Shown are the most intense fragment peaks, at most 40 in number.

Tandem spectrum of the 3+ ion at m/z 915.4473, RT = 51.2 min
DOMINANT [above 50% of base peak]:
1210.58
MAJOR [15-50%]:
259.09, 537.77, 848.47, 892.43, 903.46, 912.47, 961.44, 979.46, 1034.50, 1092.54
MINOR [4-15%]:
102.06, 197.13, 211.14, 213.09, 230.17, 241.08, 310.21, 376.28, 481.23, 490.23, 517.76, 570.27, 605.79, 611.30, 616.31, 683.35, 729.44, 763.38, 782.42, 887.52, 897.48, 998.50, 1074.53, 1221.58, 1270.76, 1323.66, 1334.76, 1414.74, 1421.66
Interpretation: [TMT6plex]-QEEFESIEEALPDTDVLYMTR [0.99]
Mods: a TMT 6/10/11-plex tag on the N-terminus
Theoretical neutral mass: 2743.3101 Da
Precursor mass error: +3.6 ppm
Bonds covered: 12 of 20
Order not fixed by the main ion series: Q1-E3, E9-A10, P12-D13, T14-D15, Y18-R21
What each peak is: 570.27 is y4+, 683.35 is y5+, 782.42 is y6+, 998.50 is y8+, 1210.58 is y10+, 605.79 is y10++, 1323.66 is y11+, 616.31 is b3+, 763.38 is b4+, 892.43 is b5+, 979.46 is b6+, 1092.54 is b7+, 1221.58 is b8+, 1421.66 is b10+, 961.44 is b6-H2O+, 1074.53 is b7-H2O+, 211.14 is int. LP, 213.09 is int. PD, 241.08 is int. EE-H2O, 259.09 is int. EE, 102.06 is imm. E, 230.17 is intact tag

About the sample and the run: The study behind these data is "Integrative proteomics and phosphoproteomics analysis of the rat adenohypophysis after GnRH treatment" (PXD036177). The sample material stems from Rattus norvegicus. Recorded for this sample: material: adenohypophysis; multiplexed conditions: negative control and GnRH (gonadorelin) treated. The protease used was trypsin. Fragmentation was carried out by HCD, with Q Exactive HF as the instrument.